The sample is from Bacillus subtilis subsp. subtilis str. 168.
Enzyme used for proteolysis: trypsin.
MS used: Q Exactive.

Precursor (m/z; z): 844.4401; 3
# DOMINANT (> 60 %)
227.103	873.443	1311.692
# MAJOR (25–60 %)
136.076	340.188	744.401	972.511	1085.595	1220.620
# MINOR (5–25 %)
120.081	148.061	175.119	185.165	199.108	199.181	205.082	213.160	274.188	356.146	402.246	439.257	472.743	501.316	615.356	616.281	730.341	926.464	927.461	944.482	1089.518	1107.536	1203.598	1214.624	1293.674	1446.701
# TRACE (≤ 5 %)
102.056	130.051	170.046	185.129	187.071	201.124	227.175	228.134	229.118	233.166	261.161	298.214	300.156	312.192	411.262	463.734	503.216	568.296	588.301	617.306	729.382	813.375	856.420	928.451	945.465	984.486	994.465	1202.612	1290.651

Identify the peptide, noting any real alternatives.
* LPEEFLNTYLPELVEENVQVR: high

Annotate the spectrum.
1311.692 is y(11) | 227.103 is int. PE | 873.443 is y(7) | 136.076 is imm. Y | 972.511 is y(8) | 340.188 is b(3) | 1220.620 is b(10) | 744.401 is y(6) | 1085.595 is y(9) | 175.119 is y(1) | 1107.536 is b(9) | 199.108 is int. PE-28 | 402.246 is y(3) | 1089.518 is b(9)-18 | 615.356 is y(5) | 120.081 is imm. F | 185.165 is int. LV-28 | 1203.598 is b(10)-17 | 274.188 is y(2) | 944.482 is b(8) | 356.146 is int. PEE | 926.464 is b(8)-18 | 213.160 is int. LV | 501.316 is y(4) | 730.341 is int. PEEFLN | 1293.674 is y(11)-18 | 439.257 is int. PELV | 503.216 is int. PEEF | 229.118 is int. VE | 568.296 is int. PELVE | 201.124 is int. VE-28 | 233.166 is int. FL-28 | 1202.612 is b(10)-18 | 856.420 is y(7)-17 | 729.382 is b(6) | 312.192 is a(3) | 102.056 is imm. E | 228.134 is int. LN | 261.161 is int. FL